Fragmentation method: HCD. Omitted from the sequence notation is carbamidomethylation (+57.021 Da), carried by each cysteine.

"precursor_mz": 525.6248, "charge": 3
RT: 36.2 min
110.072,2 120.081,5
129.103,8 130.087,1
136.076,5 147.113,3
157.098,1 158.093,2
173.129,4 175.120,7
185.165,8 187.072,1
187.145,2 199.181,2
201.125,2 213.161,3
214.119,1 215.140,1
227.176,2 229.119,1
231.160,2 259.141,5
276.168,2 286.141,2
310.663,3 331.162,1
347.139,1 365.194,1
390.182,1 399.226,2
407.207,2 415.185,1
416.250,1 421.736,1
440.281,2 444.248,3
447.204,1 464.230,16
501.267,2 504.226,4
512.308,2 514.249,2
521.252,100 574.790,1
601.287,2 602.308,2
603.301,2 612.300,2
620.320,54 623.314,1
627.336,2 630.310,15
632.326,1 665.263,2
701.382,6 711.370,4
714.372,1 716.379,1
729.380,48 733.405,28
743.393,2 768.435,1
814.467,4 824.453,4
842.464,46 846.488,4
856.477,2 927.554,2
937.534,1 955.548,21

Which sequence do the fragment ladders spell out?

A neutral mass of 1573.853 Da follows from the precursor at m/z 525.6248 with charge 3+.

From the C-terminus, the y series, with water plus one proton (19.018) as its origin:
y1 175.120: +156.102 = R
y2 276.168: +101.048 = T
y3 407.207: +131.039 = M
y4 464.230: +57.023 = G
y5 521.252: +57.022 = G
y6 620.320: +99.068 = V
y7 733.405: +113.085 = L/I
y8 846.488: +113.083 = L/I
MH+ - last y ion: 728.37 = an unresolved gap

b series, read from the N-terminus, beginning at a proton (1.007):
b ion 331.162: +330.155 = an unresolved gap
b ion 444.248: +113.086 = L/I
b ion 501.267: +57.019 = G
b ion 630.310: +129.043 = E
b ion 729.380: +99.070 = V
b ion 842.464: +113.084 = L/I
b ion 955.548: +113.084 = L/I

Sequence with mass gaps: {330.155}LGEVLLVGGMTR. Any L could be I.

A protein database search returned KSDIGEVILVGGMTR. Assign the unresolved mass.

330.155: KSD, 330.154 by calculation
Total: 1573.850 Da calculated, 1573.853 Da from the precursor.

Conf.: confident
Peak identities:
129.103  int(VG-28)
157.098  int(VG)
158.093  y1-17
175.120  y1
185.165  int(VI-28)
187.072  int(GE)
199.181  int(IL-28)
201.125  int(DI-28)
213.161  int(VI)
214.119  int(VGG)
227.176  int(IL)
229.119  int(DI)
259.141  y2-17
276.168  y2
286.141  int(DIG)
310.663  y6^2+
331.162  b3
347.139  int(GGMT)
365.194  b7^2+
390.182  y3-17
399.226  int(IGEV)
407.207  y3
415.185  int(DIGE)
416.250  a4
421.736  b8^2+
444.248  b4
447.204  y4-17
464.230  y4
501.267  b5
504.226  y5-17
521.252  y5
602.308  y6-18
612.300  b6-18
620.320  y6
630.310  b6
701.382  a7
711.370  b7-18
716.379  y7-17
729.380  b7
733.405  y7
814.467  a8
824.453  b8-18
842.464  b8
846.488  y8
927.554  y9-18
937.534  b9-18
955.548  b9